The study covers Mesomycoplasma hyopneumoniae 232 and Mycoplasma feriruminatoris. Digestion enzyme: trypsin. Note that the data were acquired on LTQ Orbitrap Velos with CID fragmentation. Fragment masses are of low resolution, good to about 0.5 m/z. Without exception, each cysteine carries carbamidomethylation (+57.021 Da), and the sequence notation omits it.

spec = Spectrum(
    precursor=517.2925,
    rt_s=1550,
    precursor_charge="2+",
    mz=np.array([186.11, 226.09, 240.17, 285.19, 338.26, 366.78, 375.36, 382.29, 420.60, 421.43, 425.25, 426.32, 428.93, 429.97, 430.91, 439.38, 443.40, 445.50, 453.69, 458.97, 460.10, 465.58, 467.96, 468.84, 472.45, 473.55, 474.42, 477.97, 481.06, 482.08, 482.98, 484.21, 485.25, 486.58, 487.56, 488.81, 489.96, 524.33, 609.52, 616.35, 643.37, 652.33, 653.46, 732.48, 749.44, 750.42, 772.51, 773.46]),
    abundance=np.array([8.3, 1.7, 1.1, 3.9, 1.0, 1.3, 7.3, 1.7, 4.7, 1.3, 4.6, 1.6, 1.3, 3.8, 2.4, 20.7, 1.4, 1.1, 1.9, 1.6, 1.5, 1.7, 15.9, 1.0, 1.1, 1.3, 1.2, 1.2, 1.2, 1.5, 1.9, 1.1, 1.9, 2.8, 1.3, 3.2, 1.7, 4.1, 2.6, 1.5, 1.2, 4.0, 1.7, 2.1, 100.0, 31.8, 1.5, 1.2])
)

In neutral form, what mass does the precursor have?
Computed: 1032.570 Da. Method: (m/z − 1.00728) × 2.

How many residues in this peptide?
9 amino acid residues.

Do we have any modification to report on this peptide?
No modifications to list.

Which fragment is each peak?
* 285.19 = b3
* 375.36 = y6 2+
* 425.25 = y3
* 426.32 = y3 M+1
* 439.38 = y7 2+
* 467.96 = y8 2+
* 524.33 = y4
* 609.52 = b6
* 652.33 = y5
* 653.46 = y5 M+1
* 732.48 = y6-NH3
* 749.44 = y6
* 750.42 = y6 M+1

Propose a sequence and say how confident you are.
VGKPQVSYR
Conf.: 0.99

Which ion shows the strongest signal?
The peak at m/z 749.44 is assigned to y6, which represents the last 6 residues (PQVSYR), charge 1+.

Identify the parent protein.
Elongation factor G (fusA, Q601W8, Mesomycoplasma hyopneumoniae), residues 473 to 481.

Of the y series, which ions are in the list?
y3, y4, y5, y6, y7 and y8.

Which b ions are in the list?
b3 and b6.